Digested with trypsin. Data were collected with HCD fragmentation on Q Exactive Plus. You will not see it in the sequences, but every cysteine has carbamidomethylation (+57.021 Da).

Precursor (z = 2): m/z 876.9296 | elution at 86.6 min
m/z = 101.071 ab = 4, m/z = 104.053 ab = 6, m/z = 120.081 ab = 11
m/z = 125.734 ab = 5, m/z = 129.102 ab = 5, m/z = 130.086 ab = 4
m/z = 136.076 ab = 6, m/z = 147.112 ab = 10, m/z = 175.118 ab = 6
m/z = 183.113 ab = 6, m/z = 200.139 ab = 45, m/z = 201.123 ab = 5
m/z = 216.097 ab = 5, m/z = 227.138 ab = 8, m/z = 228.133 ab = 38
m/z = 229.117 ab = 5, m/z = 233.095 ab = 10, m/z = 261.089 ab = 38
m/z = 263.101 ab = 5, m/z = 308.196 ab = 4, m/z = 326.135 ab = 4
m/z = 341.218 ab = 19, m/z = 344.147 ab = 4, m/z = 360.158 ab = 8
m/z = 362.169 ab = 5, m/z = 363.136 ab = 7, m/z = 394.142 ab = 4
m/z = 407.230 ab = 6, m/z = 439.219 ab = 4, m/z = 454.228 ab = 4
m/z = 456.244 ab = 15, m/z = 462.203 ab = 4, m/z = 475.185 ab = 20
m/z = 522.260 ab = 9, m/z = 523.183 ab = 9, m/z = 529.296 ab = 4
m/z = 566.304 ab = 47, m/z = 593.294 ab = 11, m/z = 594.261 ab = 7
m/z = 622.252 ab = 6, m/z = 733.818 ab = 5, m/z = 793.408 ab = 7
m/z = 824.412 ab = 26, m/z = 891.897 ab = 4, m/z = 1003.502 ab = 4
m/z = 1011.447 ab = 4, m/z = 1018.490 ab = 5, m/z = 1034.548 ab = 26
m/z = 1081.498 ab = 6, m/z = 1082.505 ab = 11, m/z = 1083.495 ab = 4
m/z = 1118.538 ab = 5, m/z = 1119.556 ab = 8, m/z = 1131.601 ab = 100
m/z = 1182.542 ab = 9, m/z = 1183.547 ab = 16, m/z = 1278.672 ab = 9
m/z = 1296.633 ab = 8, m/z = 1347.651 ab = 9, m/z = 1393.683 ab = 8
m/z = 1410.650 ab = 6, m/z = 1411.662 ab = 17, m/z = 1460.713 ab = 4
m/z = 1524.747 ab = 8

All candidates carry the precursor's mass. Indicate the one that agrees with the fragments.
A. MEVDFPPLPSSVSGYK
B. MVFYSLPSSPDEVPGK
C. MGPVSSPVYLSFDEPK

Candidate A, MEVDFPPLPSSVSGYK. Matched fragment ions of the b and y series: 12 for A, 2 for B and 2 for C.

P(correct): 99%
Ions assigned: 104.05 -> Imm-M, 120.08 -> Imm-F, 129.10 -> y1-H2O, 130.09 -> y1-NH3, 136.08 -> Imm-Y, 147.11 -> y1, 201.12 -> int EV-CO, 229.12 -> int EV, 233.10 -> a2, 261.09 -> b2, 263.10 -> int DF, 308.20 -> int PPL, 326.14 -> int EVD-H2O, 344.15 -> int EVD, 360.16 -> b3, 362.17 -> int VDF, 454.23 -> y4, 475.19 -> b4, 566.30 -> y11^2+, 594.26 -> a5, 622.25 -> b5, 824.41 -> y8, 1034.55 -> y10, 1131.60 -> y11, 1182.54 -> b11-H2O, 1278.67 -> y12, 1393.68 -> y13
Likely also present: NLLDLTCQTVADM[Oxidation]IK (2+, m/z 875.94): 228.13 -> b2, 341.22 -> b3, 407.23 -> y3, 456.24 -> b4, 522.26 -> y4, 593.29 -> y5, 793.41 -> y7, 1081.50 -> y9, 1410.65 -> y12